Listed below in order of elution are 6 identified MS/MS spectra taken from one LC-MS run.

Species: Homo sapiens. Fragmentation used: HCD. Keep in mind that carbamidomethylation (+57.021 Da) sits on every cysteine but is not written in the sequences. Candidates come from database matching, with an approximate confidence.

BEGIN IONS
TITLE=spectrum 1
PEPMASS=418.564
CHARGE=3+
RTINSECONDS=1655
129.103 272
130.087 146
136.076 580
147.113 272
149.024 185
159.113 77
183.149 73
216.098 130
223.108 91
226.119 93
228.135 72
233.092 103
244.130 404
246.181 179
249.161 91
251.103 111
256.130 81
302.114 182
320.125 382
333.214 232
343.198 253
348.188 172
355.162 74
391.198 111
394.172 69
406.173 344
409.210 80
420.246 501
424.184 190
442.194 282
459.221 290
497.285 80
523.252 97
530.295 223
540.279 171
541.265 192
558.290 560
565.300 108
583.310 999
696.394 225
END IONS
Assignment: KDSQVIYSSVK, confident, 99%
Calculated mass: 1252.6663 Da | Measured neutral mass: 1252.670 Da
Peak assignments:
mz,ion
583.310,y5
136.076,Imm-Y
558.290,b5
420.246,y4
244.130,b2
459.221,b4
442.194,b4-NH3
129.103,y1-H2O
147.113,y1
333.214,y3
696.394,y6
530.295,a5
541.265,b5-NH3
246.181,y2
540.279,b5-H2O
130.087,y1-NH3
216.098,internal-SQ
251.103,internal-YS
565.300,y5-H2O
233.092,internal-YS-H2O
226.119,b2-H2O
223.108,internal-YS-CO
409.210,b7-NH3²⁺
228.135,internal-QV

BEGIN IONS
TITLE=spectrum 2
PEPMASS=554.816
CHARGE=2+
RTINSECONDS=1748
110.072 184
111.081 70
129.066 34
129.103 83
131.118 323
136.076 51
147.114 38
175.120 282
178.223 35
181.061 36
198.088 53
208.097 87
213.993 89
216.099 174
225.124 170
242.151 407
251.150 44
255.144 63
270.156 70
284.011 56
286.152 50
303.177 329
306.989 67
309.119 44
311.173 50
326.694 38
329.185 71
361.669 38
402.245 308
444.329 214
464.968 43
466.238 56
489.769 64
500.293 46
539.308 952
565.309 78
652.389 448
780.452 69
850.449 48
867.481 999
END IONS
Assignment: LQSQIHVQR, confident, 99%
Calculated mass: 1107.6149 Da | Measured neutral mass: 1107.617 Da
Peak assignments:
mz,ion
867.481,y7
539.308,y4
652.389,y5
242.151,b2
303.177,y2
402.245,y3
175.120,y1
110.072,Imm-H
216.099,internal-QS
225.124,b2-NH3
329.185,b3
270.156,y4²⁺
780.452,y6
489.769,y8-NH3²⁺
466.238,internal-SQIH
198.088,internal-QS-H2O
311.173,b3-H2O
286.152,y2-NH3
850.449,y7-NH3
251.150,internal-IH
326.694,y5²⁺

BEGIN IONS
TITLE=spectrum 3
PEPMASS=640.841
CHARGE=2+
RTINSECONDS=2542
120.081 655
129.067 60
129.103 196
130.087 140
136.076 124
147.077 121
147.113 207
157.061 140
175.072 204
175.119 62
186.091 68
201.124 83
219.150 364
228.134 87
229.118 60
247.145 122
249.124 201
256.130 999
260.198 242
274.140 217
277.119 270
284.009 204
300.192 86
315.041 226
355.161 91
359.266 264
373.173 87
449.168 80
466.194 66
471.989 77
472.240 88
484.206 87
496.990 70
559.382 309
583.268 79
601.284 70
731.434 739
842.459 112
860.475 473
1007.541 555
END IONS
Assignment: SSVFEGDSIVLK, confident, 99%
Calculated mass: 1279.6660 Da | Measured neutral mass: 1279.667 Da
Peak assignments:
mz,ion
256.130,b3-H2O
731.434,y7
120.081,Imm-F
1007.541,y9
860.475,y8
219.150,internal-VF-CO
559.382,y5
277.119,internal-FE
359.266,y3
260.198,y2
274.140,b3
147.113,y1
175.072,b2
249.124,internal-FE-CO
129.103,y1-H2O
157.061,b2-H2O
130.087,y1-NH3
247.145,internal-VF
147.077,a2
842.459,y8-H2O
373.173,internal-GDSI
300.192,internal-SIV
201.124,internal-SI
449.168,internal-FEGD

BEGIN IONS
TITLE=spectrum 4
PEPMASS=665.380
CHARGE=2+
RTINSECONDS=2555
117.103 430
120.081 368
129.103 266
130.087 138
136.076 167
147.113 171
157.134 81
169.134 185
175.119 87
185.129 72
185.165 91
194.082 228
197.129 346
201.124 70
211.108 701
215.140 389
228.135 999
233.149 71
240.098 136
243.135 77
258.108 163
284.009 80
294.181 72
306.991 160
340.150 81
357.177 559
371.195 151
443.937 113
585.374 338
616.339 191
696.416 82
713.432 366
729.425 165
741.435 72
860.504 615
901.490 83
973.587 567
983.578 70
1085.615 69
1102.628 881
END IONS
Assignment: VQELFQRPVLT, confident, 99%
Calculated mass: 1328.7452 Da | Measured neutral mass: 1328.745 Da
Peak assignments:
mz,ion
228.135,b2
1102.628,y9
211.108,b2-NH3
860.504,y7
973.587,y8
357.177,b3
215.140,y2-H2O
120.081,Imm-F
713.432,y6
197.129,internal-PV
585.374,y5
169.134,internal-PV-CO
258.108,internal-QE
371.195,internal-QEL
240.098,internal-QE-H2O
901.490,b7
340.150,b3-NH3
243.135,internal-EL
233.149,y2

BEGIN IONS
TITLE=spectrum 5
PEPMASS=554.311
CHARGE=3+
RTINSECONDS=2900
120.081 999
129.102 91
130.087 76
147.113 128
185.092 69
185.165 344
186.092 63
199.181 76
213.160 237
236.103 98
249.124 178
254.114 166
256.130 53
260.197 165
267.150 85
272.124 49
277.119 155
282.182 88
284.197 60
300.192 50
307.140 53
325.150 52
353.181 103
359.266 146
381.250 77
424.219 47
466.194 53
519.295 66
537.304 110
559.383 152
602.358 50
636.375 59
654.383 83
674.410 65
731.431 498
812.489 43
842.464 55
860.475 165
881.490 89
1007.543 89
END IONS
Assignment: LVAPSSVFEGDSIVLK, confident, 99%
Calculated mass: 1659.9083 Da | Measured neutral mass: 1659.911 Da
Peak assignments:
mz,ion
120.081,Imm-F
731.431,y7
185.165,a2
213.160,b2
249.124,internal-FE-CO
254.114,internal-PSS-H2O
860.475,y8
260.197,y2
277.119,internal-FE
559.383,y5
359.266,y3
147.113,y1
537.304,b6-H2O
129.102,y1-H2O
1007.543,y9
282.182,internal-SIV-H2O
654.383,b7
381.250,b4
130.087,y1-NH3
185.092,internal-PS
674.410,y6
284.197,b3
636.375,b7-H2O
842.464,y8-H2O
256.130,internal-APS
300.192,internal-SIV
272.124,internal-PSS

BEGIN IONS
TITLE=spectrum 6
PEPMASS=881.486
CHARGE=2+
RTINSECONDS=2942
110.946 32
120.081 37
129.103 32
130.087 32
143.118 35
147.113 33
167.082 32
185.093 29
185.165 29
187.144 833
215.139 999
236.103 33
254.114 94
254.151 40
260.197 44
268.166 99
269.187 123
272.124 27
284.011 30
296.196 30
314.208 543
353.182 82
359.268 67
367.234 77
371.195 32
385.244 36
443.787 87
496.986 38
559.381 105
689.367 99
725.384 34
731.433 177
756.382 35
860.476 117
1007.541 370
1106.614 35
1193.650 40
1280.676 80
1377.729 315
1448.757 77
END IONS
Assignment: TLVAPSSVFEGDSIVLK, confident, 99%
Calculated mass: 1760.9560 Da | Measured neutral mass: 1760.957 Da
Peak assignments:
mz,ion
215.139,b2
187.144,a2
314.208,b3
1007.541,y9
1377.729,y13
731.433,y7
860.476,y8
559.381,y5
689.367,y13²⁺
268.166,internal-VAP
254.114,internal-PSS-H2O
1280.676,y12
1448.757,y14
367.234,b4-H2O
359.268,y3
260.197,y2
1193.650,y11
120.081,Imm-F
385.244,b4
1106.614,y10
147.113,y1
371.195,internal-PSSV
129.103,y1-H2O
130.087,y1-NH3
167.082,internal-PS-H2O
296.196,b3-H2O
185.093,internal-PS
272.124,internal-PSS